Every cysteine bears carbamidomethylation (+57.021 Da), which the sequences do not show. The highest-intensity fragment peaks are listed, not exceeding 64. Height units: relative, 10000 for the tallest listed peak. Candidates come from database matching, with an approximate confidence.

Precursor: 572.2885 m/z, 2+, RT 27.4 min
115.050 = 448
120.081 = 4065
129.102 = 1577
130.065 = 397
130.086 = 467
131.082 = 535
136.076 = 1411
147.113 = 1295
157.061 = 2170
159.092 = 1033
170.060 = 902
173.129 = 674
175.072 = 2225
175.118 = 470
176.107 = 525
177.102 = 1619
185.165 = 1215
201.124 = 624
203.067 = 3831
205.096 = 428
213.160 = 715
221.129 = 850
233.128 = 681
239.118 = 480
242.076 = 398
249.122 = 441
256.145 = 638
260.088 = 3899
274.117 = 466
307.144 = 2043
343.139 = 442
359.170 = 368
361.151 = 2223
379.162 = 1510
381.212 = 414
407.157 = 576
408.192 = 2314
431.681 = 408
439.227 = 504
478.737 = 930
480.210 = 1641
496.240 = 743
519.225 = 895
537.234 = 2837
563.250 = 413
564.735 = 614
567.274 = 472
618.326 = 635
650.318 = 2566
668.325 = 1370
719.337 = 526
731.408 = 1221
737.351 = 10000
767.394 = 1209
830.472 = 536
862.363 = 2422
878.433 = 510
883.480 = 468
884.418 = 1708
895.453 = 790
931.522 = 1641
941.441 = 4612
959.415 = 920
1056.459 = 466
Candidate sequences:
1. FTQVTAN(deam)SFK - 99%
Molecular formula: C52H78N12O17
Monoisotopic mass: 1142.5608 Da
Matched intensity: 21%
Backbone bonds with an ion: 7 of 9
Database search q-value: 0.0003
Precursor neutral mass: 1142.562 Da
Order not shown by the fragments: F1-T2, S8-F9
Peak assignments:
115.050 = 448 = ?
120.081 = 4065 = immonium F
129.102 = 1577 = y1-H2O
130.065 = 397 = ?
130.086 = 467 = y1-NH3
131.082 = 535 = ?
136.076 = 1411 = ?
147.113 = 1295 = y1
157.061 = 2170 = ?
159.092 = 1033 = ?
170.060 = 902 = ?
173.129 = 674 = ?
175.072 = 2225 = ?
175.118 = 470 = ?
176.107 = 525 = ?
177.102 = 1619 = ?
185.165 = 1215 = ?
201.124 = 624 = ?
203.067 = 3831 = ?
205.096 = 428 = ?
213.160 = 715 = ?
221.129 = 850 = a2
233.128 = 681 = ?
239.118 = 480 = ?
242.076 = 398 = ?
249.122 = 441 = b2
256.145 = 638 = ?
260.088 = 3899 = ?
274.117 = 466 = ?
307.144 = 2043 = ?
343.139 = 442 = ?
359.170 = 368 = b3-H2O
361.151 = 2223 = ?
379.162 = 1510 = ?
381.212 = 414 = y3
407.157 = 576 = ?
408.192 = 2314 = ?
431.681 = 408 = ?
439.227 = 504 = y8-H2O++
478.737 = 930 = ?
480.210 = 1641 = ?
496.240 = 743 = y4
519.225 = 895 = ?
537.234 = 2837 = ?
563.250 = 413 = ?
564.735 = 614 = ?
567.274 = 472 = y5
618.326 = 635 = ?
650.318 = 2566 = y6-H2O
668.325 = 1370 = y6
719.337 = 526 = ?
731.408 = 1221 = ?
737.351 = 10000 = ?
767.394 = 1209 = y7
830.472 = 536 = ?
862.363 = 2422 = ?
878.433 = 510 = y8-NH3
883.480 = 468 = ?
884.418 = 1708 = ?
895.453 = 790 = y8
931.522 = 1641 = ?
941.441 = 4612 = ?
959.415 = 920 = ?
1056.459 = 466 = ?

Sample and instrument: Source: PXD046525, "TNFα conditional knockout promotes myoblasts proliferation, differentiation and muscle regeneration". The sample analysed here came from Mus musculus. Proteolytic enzyme: trypsin. Spectra from Orbitrap Exploris 480, fragmentation method HCD.